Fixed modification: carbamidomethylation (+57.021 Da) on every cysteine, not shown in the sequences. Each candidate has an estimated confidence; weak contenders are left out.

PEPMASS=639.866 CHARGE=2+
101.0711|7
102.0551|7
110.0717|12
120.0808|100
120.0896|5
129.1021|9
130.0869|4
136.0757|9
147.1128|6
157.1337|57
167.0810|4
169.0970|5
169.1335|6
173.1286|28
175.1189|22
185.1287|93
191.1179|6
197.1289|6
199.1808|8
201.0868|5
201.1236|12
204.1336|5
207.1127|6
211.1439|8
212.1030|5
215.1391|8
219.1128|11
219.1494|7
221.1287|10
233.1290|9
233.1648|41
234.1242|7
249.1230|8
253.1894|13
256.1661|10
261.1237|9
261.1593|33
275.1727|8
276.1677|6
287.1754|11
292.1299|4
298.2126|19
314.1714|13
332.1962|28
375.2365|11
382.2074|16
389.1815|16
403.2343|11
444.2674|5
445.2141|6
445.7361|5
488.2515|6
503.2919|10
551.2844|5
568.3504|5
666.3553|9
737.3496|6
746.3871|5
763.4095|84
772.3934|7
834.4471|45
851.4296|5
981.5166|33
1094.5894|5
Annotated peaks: 175.12: y1 | 276.17: y2 | 375.24: y3 | 503.29: y4 | 666.36: y5 | 763.41: y6 | 382.21: y6²⁺ | 834.45: y7 | 981.52: y8 | 1094.59: y9 | 185.13: b2 | 298.21: b3 | 746.39: y6-NH3 | 157.13: a2 | 169.10: int. AP | 173.13: int. VT-CO | 191.12: int. FA-CO | 201.12: int. VT | 219.11: int. FA | 233.13: int. PY-CO | 233.16: int. LF-CO | 261.12: int. PY | 261.16: int. LF | 292.13: int. YQ | 332.20: int. ALF | 389.18: int. PYQ | 403.23: int. ALFA | 488.25: int. PYQV | 101.07: imm. Q | 120.08: imm. F | 136.08: imm. Y
Rank 1: LALFAPYQVTR
Match confidence: 99%
Lower-ranked matches: n/a
Mods: none
Elemental formula: C61H95N15O15
Theoretical neutral mass: 1277.7132 Da
Bonds covered: 9 of 10
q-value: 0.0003
Measured neutral mass: 1277.717 Da
Order not shown by the fragments: L1-A2

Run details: Protein cleavage by trypsin. These are HCD spectra acquired on Q Exactive.